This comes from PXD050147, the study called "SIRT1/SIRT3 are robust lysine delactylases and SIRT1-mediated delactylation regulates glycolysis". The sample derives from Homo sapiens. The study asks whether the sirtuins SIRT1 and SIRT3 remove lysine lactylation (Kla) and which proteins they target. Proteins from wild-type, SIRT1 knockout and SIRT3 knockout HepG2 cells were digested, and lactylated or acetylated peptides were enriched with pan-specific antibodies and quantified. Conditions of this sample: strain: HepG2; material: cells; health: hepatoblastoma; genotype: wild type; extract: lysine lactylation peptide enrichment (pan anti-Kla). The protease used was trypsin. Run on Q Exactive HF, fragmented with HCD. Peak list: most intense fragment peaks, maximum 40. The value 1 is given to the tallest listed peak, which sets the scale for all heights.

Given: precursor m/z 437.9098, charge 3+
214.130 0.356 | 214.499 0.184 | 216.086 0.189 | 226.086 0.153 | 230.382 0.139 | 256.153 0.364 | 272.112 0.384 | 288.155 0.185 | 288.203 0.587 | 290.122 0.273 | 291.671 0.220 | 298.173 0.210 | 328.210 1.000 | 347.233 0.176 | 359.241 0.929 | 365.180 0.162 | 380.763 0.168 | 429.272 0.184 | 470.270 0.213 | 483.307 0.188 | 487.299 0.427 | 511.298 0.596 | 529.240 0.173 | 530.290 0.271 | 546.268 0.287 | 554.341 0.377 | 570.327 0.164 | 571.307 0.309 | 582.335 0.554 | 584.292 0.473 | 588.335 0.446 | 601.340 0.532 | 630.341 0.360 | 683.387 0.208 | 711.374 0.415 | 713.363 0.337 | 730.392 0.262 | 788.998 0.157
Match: GRPK[Lactyl]AENQALR (high, 90%)
PTMs: lactylation on K4; Formula: C54H94N20O18; Calculated monoisotopic mass: 1310.7055 Da; Share of listed intensity explained: 52%; Bonds covered: 7 of 10; Protein: Zinc finger protein 512B (ZNF512B, Q96KM6); Precursor neutral mass: 1310.708 Da
Fragment ions: 214.130: b_2; 256.153: b_4(2+); 288.203: y_2; 291.671: b_5(2+); 298.173: int PK[Lactyl]; 359.241: y_3; 470.270: y_4-17; 483.307: a_4; 487.299: y_4; 511.298: b_4; 554.341: a_5; 582.335: b_5; 601.340: y_5; 683.387: a_6; 711.374: b_6; 713.363: y_6-17